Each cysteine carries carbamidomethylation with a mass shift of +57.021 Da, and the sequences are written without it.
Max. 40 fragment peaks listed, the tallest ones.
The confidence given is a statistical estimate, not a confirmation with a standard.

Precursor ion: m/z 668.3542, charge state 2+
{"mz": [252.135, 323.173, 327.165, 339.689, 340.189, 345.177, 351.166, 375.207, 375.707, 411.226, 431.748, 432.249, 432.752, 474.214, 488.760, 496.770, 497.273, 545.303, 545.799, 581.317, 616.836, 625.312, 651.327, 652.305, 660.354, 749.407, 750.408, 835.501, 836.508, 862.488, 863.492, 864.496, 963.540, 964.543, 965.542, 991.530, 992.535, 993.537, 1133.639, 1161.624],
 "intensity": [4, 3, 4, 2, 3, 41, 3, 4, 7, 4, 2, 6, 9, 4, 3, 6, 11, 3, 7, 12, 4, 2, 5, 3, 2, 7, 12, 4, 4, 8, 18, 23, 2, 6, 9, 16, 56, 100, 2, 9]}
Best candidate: VRNPNPALEPAAS
Certainty: 90%
Competing matches: none
Chemical formula: C57H94N18O19
From protein: Molybdopterin oxidoreductase, iron-sulfur binding subunit (MXAN_6079, Q1CZF9)
Species: Myxococcus xanthus
Order taken from the database: V1-N5, P10-S13
Explained peaks: 327.165 is y_4-H2O+, 339.689 is b_6++, 340.189 is internal LEP, 345.177 is y_4+, 375.207 is b_7++, 411.226 is internal PALE, 431.748 is b_8++, 474.214 is y_5+, 581.317 is b_5+, 660.354 is b_6-H2O+, 749.407 is b_7+, 862.488 is b_8+, 963.540 is a_9+, 991.530 is b_9+

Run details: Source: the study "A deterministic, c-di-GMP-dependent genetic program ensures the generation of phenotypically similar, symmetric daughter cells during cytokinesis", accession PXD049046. Species of origin: Myxococcus xanthus. Conditions of this sample: material: cells; treatment: biotin 100 µM and cephalexin 35 µg/ml; time: 4 h; medium: 1% CTT liquid medium; extract: streptavidin enrichment of biotinylated proteins, on-bead tryptic digest. Digested with trypsin. The fragmentation method was HCD, and the measurements were made on Orbitrap Exploris 480.